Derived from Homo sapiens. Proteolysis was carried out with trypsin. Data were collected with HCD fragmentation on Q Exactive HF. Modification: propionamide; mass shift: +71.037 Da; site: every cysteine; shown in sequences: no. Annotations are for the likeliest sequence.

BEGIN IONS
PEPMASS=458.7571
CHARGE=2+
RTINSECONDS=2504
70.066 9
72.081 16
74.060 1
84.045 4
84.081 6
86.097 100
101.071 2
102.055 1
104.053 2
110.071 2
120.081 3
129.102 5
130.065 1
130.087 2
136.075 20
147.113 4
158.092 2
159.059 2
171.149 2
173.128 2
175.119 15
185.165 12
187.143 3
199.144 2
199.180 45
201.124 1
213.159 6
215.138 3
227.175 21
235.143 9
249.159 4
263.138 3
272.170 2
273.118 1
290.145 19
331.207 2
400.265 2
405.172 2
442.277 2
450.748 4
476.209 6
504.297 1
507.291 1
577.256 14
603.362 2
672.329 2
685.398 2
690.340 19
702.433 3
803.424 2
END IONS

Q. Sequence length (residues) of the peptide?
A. The peptide is 8 residues long.

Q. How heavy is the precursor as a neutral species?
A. Computed: 915.500 Da. Method: (m/z − 1.00728) × 2.

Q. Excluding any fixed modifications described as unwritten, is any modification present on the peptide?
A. No, none.

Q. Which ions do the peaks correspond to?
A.
74.060,immonium T
86.097,immonium L/I
158.092,y1-NH3
175.119,y1
187.143,int. LT-CO
199.180,a2
215.138,int. LT
227.175,b2
273.118,y2-NH3
290.145,y2
405.172,y3
476.209,y4
577.256,y5
672.329,y6-H2O
690.340,y6
803.424,y7

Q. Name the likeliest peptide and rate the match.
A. LLLTADDR - 99%

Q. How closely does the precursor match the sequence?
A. The expected m/z is 458.7585, making the error -3.2 ppm.